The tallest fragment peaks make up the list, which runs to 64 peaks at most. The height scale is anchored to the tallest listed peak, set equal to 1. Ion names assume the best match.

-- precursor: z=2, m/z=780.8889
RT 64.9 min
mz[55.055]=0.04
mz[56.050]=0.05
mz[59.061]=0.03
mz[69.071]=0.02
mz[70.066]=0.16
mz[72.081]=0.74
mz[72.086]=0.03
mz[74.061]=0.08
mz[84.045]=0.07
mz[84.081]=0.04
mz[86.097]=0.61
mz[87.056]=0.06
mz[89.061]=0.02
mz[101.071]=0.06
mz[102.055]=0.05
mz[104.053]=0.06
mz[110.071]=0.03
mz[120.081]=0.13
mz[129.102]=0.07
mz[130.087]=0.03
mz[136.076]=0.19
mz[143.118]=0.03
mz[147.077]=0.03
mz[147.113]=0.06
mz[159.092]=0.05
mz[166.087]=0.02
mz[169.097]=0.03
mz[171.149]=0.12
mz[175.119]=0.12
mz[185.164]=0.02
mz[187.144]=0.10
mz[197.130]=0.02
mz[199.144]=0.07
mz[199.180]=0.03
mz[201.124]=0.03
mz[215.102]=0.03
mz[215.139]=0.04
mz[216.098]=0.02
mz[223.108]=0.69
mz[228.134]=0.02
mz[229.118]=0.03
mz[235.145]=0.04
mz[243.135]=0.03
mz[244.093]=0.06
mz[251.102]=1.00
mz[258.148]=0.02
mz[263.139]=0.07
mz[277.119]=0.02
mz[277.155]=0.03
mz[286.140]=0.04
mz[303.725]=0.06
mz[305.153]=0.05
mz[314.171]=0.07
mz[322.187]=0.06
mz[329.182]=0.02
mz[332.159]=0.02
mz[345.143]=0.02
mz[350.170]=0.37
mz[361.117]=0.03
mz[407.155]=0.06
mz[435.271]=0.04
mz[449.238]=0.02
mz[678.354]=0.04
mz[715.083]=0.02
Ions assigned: 251.102 [b2], 72.081 [V immonium], 223.108 [a2], 86.097 [L/I immonium], 350.170 [b3], 136.076 [Y immonium], 120.081 [F immonium], 171.149 [VV-CO internal], 175.119 [y1], 74.061 [T immonium], 314.171 [VVD internal], 199.144 [VV internal], 263.139 [YV internal], 84.045 [E-H2O immonium], 322.187 [y2], 244.093 [NE internal], 87.056 [N immonium], 102.055 [E immonium], 215.139 [EI-CO internal], 286.140 [VDA internal], 435.271 [y3], 678.354 [y5], 235.145 [YV-CO internal], 243.135 [EI internal], 215.102 [VD internal], 332.159 [b3-H2O], 216.098 [TN internal], 345.143 [TNE internal], 449.238 [b4]
ID: SYVVDAFTNEIFR (99%)
Mods: none
Formula: C72H105N17O22
Theoretical neutral mass: 1559.7620 Da
Share of listed intensity explained: 77%
Bond coverage: 7 of 12
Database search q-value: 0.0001
Residues whose order the peaks leave open: S1-Y2, D5-T8, N9-E10

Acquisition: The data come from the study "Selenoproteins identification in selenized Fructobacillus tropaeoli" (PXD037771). Organism(s): Fructobacillus tropaeoli. Sample conditions: strain: CRL 2034; material: cell-free extract; medium: MRSf; time: 24 h growth; extract: size-exclusion chromatography selenium peak fraction, trypsin digest. The sample was digested using trypsin. Instrument: Q Exactive HF; fragmentation: HCD.